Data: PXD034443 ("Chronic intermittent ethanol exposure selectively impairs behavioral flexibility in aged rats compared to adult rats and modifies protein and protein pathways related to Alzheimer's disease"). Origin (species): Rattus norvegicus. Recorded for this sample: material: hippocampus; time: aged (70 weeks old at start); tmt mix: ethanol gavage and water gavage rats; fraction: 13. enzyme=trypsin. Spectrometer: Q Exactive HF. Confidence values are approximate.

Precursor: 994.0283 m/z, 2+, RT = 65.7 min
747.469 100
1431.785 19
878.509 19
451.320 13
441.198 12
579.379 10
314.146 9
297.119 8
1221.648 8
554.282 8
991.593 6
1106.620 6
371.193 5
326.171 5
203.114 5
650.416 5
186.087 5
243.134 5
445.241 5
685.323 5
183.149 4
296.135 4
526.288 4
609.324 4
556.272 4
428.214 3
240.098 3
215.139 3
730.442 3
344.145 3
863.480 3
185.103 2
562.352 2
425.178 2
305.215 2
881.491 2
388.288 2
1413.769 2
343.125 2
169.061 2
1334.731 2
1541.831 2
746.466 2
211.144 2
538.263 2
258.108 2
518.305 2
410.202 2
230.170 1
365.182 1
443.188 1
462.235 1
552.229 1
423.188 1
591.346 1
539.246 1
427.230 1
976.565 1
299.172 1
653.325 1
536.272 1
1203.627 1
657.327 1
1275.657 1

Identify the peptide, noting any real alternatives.
* LEQGQPIDDLMPAQK[TMTpro]	almost certain, 99%

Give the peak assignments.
{"y1": 451.320, "y2": 579.379, "y3": 650.416, "y4": 747.469, "y5": 878.509, "y6": 991.593, "y7": 1106.620, "y8": 1221.648, "y9": 1334.731, "y10": 1431.785, "b2": 243.134, "b3": 371.193, "b4": 428.214, "b5": 556.272, "b6": 653.325, "y2-NH3": 562.352, "y4-NH3": 730.442, "y8-H2O": 1203.627, "y10-H2O": 1413.769, "y11-H2O": 1541.831, "b4-H2O": 410.202, "b5-H2O": 538.263, "b5-NH3": 539.246, "a2": 215.139, "internal-PI-CO": 183.149, "internal-QG": 186.087, "internal-PI": 211.144, "internal-EQ-H2O": 240.098, "internal-EQ": 258.108, "internal-QGQ": 314.146, "internal-PID": 326.171, "internal-IDD": 344.145, "internal-PIDD": 441.198, "internal-EQGQ": 443.188, "internal-PIDDL": 554.282, "internal-PIDDLM": 685.323, "intact tag": 305.215}

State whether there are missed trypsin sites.
None were missed.